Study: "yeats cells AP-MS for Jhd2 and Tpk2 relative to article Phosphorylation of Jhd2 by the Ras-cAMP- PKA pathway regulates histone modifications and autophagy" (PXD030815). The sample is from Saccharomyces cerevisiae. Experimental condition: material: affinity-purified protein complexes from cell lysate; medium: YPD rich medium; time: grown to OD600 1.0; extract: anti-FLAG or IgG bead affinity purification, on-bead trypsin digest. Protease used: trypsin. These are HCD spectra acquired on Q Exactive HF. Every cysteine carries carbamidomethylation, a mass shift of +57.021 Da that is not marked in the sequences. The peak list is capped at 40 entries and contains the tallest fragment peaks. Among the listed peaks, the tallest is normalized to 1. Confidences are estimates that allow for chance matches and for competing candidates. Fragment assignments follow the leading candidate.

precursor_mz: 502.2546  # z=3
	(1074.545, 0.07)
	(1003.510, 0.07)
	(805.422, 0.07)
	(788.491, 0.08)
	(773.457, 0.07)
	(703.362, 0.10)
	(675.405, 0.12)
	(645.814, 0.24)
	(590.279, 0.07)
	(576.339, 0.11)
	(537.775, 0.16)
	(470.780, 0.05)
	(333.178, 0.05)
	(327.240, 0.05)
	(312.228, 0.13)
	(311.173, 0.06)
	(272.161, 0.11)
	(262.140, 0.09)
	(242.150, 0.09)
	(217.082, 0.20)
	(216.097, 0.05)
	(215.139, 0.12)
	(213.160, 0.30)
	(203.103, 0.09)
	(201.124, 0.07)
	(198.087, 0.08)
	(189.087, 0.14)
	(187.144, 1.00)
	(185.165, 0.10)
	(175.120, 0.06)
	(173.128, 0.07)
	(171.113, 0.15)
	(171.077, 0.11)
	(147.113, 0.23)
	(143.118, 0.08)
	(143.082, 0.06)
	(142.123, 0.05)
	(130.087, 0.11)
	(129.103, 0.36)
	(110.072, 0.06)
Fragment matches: 129.103 is y1-H2O, 130.087 is y1-NH3, 147.113 is y1, 173.128 is internal IS-CO, 187.144 is a2, 189.087 is internal SE-CO, 201.124 is internal IS, 215.139 is b2, 217.082 is internal SE, 262.140 is y2, 333.178 is y3, 537.775 is y10^2, 590.279 is y5, 645.814 is y12^2, 703.362 is y6, 1003.510 is y9, 1074.545 is y10
Ranked matches:
* TISEAGDKLEQADK, firm, 99%
Modifications: none | Formula: C62H105N17O26 | Calculated mass: 1503.7417 Da | Matched intensity: 59% | Bonds covered: 8 of 13 | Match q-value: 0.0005 | Measured neutral mass: 1503.742 Da | Residues whose order the peaks leave open: T1-I2, S3-E4, G6-K8, E10-Q11